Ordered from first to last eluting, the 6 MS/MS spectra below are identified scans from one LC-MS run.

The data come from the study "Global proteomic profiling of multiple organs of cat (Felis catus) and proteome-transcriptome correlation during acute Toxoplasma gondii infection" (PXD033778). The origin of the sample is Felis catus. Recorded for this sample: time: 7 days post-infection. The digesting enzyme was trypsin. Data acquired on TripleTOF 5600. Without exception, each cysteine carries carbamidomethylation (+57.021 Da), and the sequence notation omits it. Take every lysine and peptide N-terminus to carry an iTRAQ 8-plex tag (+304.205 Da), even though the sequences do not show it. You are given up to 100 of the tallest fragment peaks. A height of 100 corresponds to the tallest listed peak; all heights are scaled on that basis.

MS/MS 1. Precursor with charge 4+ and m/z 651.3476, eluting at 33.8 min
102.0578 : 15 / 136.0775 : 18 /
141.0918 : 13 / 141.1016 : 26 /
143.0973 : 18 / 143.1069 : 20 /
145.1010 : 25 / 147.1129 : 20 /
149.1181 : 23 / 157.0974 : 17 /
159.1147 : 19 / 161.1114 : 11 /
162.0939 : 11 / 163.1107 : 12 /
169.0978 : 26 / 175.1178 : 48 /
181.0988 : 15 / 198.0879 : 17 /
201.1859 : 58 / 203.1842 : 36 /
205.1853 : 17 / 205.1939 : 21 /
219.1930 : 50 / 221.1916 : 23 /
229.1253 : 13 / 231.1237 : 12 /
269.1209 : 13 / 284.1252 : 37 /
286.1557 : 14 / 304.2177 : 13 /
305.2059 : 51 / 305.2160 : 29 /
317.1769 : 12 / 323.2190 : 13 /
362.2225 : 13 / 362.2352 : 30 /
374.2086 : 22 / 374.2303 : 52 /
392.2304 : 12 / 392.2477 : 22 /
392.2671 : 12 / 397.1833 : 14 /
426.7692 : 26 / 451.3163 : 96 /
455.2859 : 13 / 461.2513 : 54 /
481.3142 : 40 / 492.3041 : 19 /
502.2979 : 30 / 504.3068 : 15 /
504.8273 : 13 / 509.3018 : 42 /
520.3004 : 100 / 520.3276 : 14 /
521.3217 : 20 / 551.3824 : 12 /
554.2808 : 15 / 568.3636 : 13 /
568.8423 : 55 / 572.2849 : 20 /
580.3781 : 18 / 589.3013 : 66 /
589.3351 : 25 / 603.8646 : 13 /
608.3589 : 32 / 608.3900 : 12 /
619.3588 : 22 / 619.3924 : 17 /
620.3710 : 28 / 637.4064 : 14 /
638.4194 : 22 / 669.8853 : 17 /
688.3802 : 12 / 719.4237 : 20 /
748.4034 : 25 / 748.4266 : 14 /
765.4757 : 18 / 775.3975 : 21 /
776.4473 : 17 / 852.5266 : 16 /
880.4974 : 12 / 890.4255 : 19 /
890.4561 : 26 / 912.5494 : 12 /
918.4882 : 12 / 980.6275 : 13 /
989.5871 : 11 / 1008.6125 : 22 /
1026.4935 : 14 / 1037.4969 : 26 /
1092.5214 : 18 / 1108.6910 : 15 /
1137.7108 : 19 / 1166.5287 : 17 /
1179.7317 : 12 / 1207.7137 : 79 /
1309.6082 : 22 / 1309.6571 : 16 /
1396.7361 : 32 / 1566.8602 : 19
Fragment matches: y(1) +R = 175.1178, y(3) +AQ = 374.2086, y(4) +S = 461.2513, y(4)++ = 231.1237, y(5) +Q = 589.3013, y(6) +V = 688.3802, y(7) +S = 775.3975, y(8) +D = 890.4255, y(9) +F = 1037.4969, y(10) +E = 1166.5287, b(5)++ = 568.3636, b(6)++ +A = 603.8646, y(2)-NH3 = 286.1557, y(5)-NH3 = 572.2849
Sequence: KNGVQAMVEFDSVQSAQR (prob. 0.90)
Elemental formula: C97[13C]14H184N32[15N]2O35S | Theoretical neutral mass: 2601.3794 Da | Precursor mass error: -7.0 ppm | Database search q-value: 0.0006 | Protein match: RRM domain-containing protein (HNRNPL, A0ABI8AAC1)

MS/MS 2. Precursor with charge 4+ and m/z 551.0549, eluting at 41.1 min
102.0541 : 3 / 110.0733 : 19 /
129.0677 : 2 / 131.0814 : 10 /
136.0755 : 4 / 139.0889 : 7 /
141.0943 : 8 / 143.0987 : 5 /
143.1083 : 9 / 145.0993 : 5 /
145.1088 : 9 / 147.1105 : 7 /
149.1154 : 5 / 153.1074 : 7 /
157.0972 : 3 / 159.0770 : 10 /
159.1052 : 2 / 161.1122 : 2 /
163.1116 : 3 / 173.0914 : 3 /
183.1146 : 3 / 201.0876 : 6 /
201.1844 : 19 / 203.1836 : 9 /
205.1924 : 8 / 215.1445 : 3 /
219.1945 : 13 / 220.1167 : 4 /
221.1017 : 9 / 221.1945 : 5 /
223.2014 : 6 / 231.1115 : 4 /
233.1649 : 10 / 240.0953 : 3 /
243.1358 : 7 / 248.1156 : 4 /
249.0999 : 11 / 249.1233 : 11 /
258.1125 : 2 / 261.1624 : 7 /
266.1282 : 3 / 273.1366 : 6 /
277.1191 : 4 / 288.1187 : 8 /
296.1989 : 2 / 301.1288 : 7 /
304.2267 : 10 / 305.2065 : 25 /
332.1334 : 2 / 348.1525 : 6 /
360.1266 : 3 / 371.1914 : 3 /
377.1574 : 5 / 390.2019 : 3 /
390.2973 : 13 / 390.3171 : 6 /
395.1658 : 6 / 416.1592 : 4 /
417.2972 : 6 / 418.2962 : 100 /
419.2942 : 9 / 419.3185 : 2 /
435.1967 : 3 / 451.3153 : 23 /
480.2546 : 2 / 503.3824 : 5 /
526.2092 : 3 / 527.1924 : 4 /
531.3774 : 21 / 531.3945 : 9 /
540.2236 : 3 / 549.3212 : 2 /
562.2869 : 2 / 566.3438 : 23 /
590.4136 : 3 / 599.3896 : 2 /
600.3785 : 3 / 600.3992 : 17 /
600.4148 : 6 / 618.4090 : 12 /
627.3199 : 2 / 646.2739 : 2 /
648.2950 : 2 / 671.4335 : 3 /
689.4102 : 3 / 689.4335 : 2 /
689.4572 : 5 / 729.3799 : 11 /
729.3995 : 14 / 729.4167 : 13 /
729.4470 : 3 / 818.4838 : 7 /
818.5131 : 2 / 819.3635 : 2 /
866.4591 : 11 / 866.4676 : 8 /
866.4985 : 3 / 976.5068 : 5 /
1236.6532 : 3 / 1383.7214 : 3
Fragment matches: y(1) +K = 451.3153, y(2) +D = 566.3438, y(3) +Y = 729.4167, y(4) +H = 866.4676, y(6)++ +EQ = 562.2869, y(7) +L = 1236.6532, y(8) +F = 1383.7214, b(1) +L = 418.2962, b(2) +L = 531.3774, b(3) +S = 618.4090, b(4) +A = 689.4572, b(5) +E = 818.4838, y(2)-NH3 = 549.3212, y(5)-H2O = 976.5068, b(3)-H2O = 600.3992, b(4)-H2O = 671.4335, a(1) = 390.2973, a(2) = 503.3824, a(3) = 590.4136, int. SAE = 288.1187, int. AEF = 348.1525, int. LEQ = 371.1914, int. EQH-H2O = 377.1574, int. EFL = 390.2019, int. EQH = 395.1658, int. HYD = 416.1592, E immonium = 102.0541, H immonium = 110.0733, Y immonium = 136.0755
Sequence: LLSAEFLEQHYDK (prob. 0.99)
Elemental formula: C87[13C]14H157N23[15N]2O29 | Theoretical neutral mass: 2200.1989 Da | Precursor mass error: -3.8 ppm | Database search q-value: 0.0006 | Protein match: Calcium binding protein 39 (CAB39, A0ABI7ZL62)

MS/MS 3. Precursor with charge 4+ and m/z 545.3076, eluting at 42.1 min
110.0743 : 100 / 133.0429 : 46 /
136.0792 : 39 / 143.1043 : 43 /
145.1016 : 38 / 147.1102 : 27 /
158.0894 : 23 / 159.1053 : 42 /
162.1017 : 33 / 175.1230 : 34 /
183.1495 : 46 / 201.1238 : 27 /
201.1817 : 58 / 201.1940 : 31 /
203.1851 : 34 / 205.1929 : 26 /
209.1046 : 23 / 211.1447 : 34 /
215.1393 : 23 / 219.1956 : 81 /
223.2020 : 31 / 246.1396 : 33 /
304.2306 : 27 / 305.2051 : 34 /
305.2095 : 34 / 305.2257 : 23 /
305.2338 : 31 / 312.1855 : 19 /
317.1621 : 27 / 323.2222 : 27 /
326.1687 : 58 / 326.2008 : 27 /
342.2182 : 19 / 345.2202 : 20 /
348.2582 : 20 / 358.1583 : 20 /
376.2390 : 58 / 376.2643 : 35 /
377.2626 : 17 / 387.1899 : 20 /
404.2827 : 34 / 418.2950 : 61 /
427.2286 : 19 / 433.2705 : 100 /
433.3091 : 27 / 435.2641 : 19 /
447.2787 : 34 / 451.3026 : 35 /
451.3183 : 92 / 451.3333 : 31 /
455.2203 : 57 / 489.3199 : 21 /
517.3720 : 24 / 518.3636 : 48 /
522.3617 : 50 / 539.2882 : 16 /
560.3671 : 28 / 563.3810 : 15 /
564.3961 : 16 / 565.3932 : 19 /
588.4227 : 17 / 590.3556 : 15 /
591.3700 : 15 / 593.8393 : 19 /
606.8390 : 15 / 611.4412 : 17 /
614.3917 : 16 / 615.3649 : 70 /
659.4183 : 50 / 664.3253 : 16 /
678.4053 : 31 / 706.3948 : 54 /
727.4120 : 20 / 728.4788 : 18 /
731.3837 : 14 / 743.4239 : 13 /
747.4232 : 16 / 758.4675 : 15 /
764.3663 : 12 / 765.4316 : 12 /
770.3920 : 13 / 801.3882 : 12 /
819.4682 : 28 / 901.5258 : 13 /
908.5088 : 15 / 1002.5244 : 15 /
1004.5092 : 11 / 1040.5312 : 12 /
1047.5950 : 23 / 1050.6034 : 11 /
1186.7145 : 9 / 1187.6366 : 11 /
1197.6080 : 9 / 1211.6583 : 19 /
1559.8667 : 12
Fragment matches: y(1) +K = 451.3183, y(2) +A = 522.3617, y(3) +H = 659.4183, y(4) +V = 758.4675, y(8)++ = 606.8390, b(2) +AG = 433.2705, b(4) +LC = 706.3948, b(5) +L = 819.4682, y(1)-H2O = 433.3091, y(5)-H2O++ = 435.2641, a(1) = 348.2582, a(3) = 518.3636, C(cam) immonium = 133.0429
Sequence: AGLCLFPLDEVHAK (prob. 0.99)
Elemental formula: C85[13C]14H160N24[15N]2O26S | Theoretical neutral mass: 2177.2128 Da | Precursor mass error: -5.3 ppm | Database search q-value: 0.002 | Protein match: Sema domain-containing protein (UBA7, A0ABI7ZKW7)

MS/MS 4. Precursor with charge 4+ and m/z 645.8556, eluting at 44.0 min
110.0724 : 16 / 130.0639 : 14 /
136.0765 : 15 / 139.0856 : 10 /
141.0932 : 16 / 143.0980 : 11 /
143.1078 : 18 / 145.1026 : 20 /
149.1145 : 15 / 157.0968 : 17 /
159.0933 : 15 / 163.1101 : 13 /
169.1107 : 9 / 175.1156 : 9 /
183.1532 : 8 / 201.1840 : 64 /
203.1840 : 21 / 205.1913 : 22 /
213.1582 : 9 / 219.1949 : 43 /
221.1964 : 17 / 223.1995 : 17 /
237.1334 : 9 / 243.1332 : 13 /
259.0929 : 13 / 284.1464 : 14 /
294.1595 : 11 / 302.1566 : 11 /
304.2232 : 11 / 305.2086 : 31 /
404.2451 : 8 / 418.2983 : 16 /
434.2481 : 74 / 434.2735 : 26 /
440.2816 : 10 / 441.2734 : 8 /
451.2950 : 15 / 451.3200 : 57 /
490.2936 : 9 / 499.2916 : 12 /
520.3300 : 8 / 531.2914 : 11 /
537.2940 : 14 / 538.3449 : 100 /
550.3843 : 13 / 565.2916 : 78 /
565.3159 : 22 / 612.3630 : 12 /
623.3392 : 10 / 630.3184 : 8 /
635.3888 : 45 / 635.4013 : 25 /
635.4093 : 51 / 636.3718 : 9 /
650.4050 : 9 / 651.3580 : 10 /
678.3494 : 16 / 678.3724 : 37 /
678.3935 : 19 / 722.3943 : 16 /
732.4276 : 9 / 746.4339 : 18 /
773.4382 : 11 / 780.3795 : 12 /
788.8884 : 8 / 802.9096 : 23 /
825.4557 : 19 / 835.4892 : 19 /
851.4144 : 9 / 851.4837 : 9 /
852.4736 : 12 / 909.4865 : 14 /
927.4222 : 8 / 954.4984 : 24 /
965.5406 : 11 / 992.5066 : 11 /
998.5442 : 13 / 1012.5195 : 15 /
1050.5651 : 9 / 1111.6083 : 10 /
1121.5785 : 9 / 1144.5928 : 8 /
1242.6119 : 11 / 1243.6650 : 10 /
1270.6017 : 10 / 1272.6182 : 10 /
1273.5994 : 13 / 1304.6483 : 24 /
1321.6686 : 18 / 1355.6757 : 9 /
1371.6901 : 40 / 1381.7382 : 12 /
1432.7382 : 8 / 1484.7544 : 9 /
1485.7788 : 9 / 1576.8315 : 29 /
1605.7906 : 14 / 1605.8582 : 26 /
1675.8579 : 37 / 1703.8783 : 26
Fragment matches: y(1) +K = 451.3200, y(2) +S = 538.3449, y(3) +P = 635.4013, b(1) +E = 434.2481, b(2) +M = 565.2916, b(3) +L = 678.3724, b(4) +F = 825.4557, b(5) +E = 954.4984, b(9) = 1321.6686, b(11)++ +PW = 802.9096, b(12) +V = 1703.8783, y(2)-H2O = 520.3300, y(4)-H2O = 746.4339, b(9)-NH3 = 1304.6483, a(2) = 537.2940, W immonium = 159.0933, tag ion = 305.2086
Sequence: EMLFEGGPRPWVLEPSK (prob. 0.99)
Elemental formula: C105[13C]14H186N28[15N]2O31S | Theoretical neutral mass: 2579.4031 Da | Precursor mass error: -3.8 ppm | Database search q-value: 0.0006 | Protein match: Nucleoporin 210 (NUP210, A0ABI7XEN2)

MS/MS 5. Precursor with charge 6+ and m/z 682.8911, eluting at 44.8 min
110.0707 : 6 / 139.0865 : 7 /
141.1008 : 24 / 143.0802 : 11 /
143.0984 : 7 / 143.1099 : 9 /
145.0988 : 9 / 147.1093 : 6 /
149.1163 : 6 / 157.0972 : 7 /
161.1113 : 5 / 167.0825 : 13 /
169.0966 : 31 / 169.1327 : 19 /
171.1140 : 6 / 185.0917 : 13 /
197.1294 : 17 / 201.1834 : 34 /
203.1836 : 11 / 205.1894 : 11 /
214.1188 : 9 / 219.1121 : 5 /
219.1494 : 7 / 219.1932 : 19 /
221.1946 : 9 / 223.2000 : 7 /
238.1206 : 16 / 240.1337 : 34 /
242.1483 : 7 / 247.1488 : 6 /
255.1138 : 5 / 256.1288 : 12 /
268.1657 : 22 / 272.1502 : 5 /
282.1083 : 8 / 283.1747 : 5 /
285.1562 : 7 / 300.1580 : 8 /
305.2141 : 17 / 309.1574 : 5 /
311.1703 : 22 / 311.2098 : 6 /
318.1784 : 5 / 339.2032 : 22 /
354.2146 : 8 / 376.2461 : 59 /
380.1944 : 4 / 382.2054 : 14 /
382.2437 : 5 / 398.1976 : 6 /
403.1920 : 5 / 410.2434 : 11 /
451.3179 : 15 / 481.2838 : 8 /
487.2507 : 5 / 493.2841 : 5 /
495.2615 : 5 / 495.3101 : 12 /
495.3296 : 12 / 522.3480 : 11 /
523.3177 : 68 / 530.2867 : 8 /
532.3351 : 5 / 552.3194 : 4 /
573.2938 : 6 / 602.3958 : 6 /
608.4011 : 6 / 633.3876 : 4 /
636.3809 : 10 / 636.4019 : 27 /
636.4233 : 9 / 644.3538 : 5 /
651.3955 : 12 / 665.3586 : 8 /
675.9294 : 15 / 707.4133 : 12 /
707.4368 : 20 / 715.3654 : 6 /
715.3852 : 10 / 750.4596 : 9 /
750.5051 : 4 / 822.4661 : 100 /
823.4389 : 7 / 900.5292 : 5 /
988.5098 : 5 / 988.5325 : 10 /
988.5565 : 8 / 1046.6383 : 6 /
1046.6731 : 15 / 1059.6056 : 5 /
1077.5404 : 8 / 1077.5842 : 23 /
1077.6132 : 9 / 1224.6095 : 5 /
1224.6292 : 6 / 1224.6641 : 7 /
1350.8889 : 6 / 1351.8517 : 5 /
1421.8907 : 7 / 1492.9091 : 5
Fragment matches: y(1) +K = 451.3179, y(2) +A = 522.3480, y(3) +E = 651.3955, y(4) +V = 750.4596, y(7)++ +PAK = 675.9294, y(8) +A = 1421.8907, y(9) +A = 1492.9091, b(1) +A = 376.2461, b(2) +F = 523.3177, b(3) +L = 636.4019, b(4) +A = 707.4368, b(5) +D = 822.4661, b(8) +PSA = 1077.5842, b(9) +F = 1224.6641, y(3)-H2O = 633.3876, b(7)-H2O = 988.5325, a(2) = 495.3296, a(3) = 608.4011, int. AAA = 214.1188, int. AAP = 240.1337, int. VAA = 242.1483, int. PSA = 256.1288, int. APV = 268.1657, int. AAAA = 285.1562, int. AAAP = 311.1703, int. AFV = 318.1784, int. AAPV = 339.2032, int. PAAAA = 382.2054, tag ion = 305.2141
Sequence: AFLADPSAFVAAAPVAAATTAAPAAAAAPAKVEAK (prob. 0.90)
Elemental formula: C166[13C]21H303N46[15N]3O52 | Theoretical neutral mass: 4091.3187 Da | Precursor mass error: -3.9 ppm | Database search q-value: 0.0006 | Protein match: Large ribosomal subunit protein uL10 (RPLP0, A0ABI7ZXW2)

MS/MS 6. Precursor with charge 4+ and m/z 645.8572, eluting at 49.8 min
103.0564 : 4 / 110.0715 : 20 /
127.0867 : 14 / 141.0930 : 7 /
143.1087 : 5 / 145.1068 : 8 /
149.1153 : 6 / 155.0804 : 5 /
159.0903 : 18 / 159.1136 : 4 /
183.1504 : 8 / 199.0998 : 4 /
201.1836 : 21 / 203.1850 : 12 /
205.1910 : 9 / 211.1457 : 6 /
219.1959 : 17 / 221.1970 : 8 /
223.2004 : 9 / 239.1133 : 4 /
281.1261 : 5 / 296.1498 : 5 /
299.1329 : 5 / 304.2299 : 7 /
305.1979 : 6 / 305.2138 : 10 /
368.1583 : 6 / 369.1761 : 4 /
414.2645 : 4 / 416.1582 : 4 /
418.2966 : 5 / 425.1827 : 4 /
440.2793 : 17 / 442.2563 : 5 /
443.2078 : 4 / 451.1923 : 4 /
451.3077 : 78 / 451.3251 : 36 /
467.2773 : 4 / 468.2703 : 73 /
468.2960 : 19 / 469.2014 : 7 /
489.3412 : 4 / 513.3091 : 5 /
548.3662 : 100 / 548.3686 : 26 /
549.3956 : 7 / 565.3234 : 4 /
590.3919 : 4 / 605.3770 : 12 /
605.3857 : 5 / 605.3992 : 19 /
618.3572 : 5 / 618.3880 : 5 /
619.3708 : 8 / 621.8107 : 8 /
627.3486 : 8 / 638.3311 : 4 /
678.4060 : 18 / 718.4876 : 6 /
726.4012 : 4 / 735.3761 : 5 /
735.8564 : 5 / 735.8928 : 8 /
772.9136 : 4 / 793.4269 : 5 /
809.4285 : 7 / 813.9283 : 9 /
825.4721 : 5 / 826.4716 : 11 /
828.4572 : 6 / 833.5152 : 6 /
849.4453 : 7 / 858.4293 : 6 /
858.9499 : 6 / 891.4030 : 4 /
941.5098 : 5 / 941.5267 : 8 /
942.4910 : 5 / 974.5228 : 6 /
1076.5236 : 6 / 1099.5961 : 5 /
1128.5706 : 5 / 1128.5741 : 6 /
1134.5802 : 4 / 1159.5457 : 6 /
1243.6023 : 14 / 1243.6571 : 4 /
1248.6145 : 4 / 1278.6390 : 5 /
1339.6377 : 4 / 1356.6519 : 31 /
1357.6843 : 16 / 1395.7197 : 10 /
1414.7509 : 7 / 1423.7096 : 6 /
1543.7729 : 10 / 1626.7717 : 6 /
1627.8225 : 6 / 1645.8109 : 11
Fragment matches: y(1) +K = 451.3077, y(2) +P = 548.3686, y(3) +G = 605.3857, b(1) +Y = 468.2703, b(2) +P = 565.3234, b(3) +I = 678.4060, b(4) +F = 825.4721, b(9) = 1414.7509, b(10) +E = 1543.7729, b(12)++ +TA = 858.4293, a(1) = 440.2793, int. THET = 469.2014, H immonium = 110.0715
Sequence: YPIFFFGTHETAFLGPK (prob. 0.99)
Elemental formula: C113[13C]14H182N26[15N]2O29 | Theoretical neutral mass: 2579.4038 Da | Precursor mass error: -1.6 ppm | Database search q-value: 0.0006